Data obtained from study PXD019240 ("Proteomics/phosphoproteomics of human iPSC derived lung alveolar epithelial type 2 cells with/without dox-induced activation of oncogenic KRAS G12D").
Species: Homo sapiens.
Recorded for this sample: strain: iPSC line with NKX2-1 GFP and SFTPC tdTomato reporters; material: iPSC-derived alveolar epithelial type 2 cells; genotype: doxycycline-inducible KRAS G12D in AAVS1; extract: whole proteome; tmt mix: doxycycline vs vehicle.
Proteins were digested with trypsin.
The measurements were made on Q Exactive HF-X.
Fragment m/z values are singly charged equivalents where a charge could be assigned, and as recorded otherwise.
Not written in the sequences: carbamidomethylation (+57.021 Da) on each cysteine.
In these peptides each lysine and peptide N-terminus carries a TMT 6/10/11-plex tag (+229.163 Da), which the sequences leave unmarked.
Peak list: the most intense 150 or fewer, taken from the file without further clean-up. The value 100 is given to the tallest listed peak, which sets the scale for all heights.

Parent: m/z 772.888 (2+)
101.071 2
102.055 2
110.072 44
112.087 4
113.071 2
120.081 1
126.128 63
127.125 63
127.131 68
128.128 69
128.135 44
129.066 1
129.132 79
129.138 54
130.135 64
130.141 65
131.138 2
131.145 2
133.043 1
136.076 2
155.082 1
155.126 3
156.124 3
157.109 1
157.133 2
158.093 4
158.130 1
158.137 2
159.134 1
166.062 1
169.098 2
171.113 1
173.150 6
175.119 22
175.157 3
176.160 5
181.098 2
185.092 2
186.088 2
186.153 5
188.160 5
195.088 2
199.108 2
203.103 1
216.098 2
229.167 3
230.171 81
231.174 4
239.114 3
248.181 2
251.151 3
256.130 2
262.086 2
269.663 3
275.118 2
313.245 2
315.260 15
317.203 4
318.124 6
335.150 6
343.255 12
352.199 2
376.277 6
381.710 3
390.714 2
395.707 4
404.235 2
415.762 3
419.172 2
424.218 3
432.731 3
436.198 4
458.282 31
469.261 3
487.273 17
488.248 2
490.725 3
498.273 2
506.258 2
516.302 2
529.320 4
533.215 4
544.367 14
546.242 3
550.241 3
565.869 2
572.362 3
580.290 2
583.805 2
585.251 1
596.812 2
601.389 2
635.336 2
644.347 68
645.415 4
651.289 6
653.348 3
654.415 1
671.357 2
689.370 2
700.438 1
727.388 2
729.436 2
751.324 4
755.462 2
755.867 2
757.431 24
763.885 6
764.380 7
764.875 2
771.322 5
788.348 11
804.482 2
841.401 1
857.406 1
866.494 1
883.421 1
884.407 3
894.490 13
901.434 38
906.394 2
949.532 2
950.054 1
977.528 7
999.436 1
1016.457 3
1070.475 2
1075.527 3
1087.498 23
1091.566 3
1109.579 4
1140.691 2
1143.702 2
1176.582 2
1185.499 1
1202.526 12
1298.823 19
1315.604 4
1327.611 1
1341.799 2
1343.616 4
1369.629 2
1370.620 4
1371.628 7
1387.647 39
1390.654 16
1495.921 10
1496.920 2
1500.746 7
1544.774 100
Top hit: LDADIHTNTCR
Estimated confidence: 0.99
Mods: only the fixed ones
Elemental formula: C60[13C]4H106N19[15N]O22S
Theoretical neutral mass: 1543.7616 Da
Intensity explained: 78%
Bond coverage: 10 of 10
From protein: Selenocysteine-specific elongation factor (EEFSEC, P57772)
Order taken from the database: none
What each peak is: parent (1544.774); cleaved tag (230.171); reporter ion (129.132); reporter ion (128.128); reporter ion (127.131); b4 (644.347); reporter ion (130.141); reporter ion (130.135); reporter ion (127.125); reporter ion (126.128); reporter ion (129.138); imm(H) (110.072); reporter ion (128.135); y7 (901.434); b2 (458.282); b5 (757.431); y9 (1087.498); y1 (175.119); a1 (315.260); b6 (894.490); y10 (1202.526); b1 (343.255); y6 (788.348); b7-H2O (977.528); parent-NH3++ (764.380); y5 (651.289); y2 (335.150); y2-NH3 (318.124); parent-H2O++ (763.885); y1-NH3 (158.093); imm(R-NH3) (112.087); y3 (436.198); b8 (1109.579); y4-NH3 (533.215); b3 (529.320); cleaved tag isotope (231.174); y8 (1016.457); internal HT (239.114); y4 (550.241); internal IH (251.151); b8-H2O (1091.566); y7-NH3 (884.407); reporter ion (131.138); a5 (729.436); internal IHT (352.199); y3-NH3 (419.172); b9-H2O++ (596.812); parent-NH3++ isotope (764.875); reporter ion (131.145); b7++ (498.273); internal TC (262.086); internal TN (216.098); y9-NH3 (1070.475); y10-NH3 (1185.499); y8-NH3 (999.436); y1-H2O (157.109); imm(C(cam)) (133.043); a6 (866.494); y7-H2O (883.421)